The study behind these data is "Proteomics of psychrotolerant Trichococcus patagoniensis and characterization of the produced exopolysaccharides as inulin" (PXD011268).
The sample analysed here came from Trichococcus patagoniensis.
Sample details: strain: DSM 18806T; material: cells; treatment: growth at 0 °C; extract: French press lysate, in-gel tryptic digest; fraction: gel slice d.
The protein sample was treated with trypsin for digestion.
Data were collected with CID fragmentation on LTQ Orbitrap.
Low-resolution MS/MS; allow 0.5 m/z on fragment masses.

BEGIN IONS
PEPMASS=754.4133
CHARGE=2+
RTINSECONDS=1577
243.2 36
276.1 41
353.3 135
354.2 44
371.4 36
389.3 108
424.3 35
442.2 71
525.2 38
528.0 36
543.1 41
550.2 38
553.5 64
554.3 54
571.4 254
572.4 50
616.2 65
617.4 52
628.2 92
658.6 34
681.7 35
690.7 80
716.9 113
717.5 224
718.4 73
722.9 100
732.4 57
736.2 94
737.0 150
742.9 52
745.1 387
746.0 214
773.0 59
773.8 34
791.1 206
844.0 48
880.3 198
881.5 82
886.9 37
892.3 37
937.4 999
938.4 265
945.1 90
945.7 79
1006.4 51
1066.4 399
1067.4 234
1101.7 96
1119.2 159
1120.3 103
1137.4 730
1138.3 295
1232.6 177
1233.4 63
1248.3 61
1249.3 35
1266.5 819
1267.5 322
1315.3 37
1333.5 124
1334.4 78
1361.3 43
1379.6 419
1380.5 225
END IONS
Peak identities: y2 +TR (276.1), y3 +I (389.3), y5 +NI (616.2), y7 +YT (880.3), y8 +G (937.4), y9 +E (1066.4), y10 +A (1137.4), y11 +E (1266.5), y12 +L (1379.6), b4 (442.2), b5 +E (571.4), b6 +G (628.2), b7 +Y (791.1), b8 +T (892.3), b9 +N (1006.4), b11 +II (1232.6), b12 +T (1333.5), precursor-H2O 2+ (745.1), b5 13C (572.4), y7 13C (881.5), y8 13C (938.4), y9 13C (1067.4), y10 13C (1138.3), b11 13C (1233.4), y11 13C (1267.5), b12 13C (1334.4), y12 13C (1380.5)
Call: KLEAEGYTNIITR
How sure: near certain
PTMs: none
Precursor mass error: +5.2 ppm
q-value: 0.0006
Taxon: Trichococcus patagoniensis
Observed mass: 1506.812 Da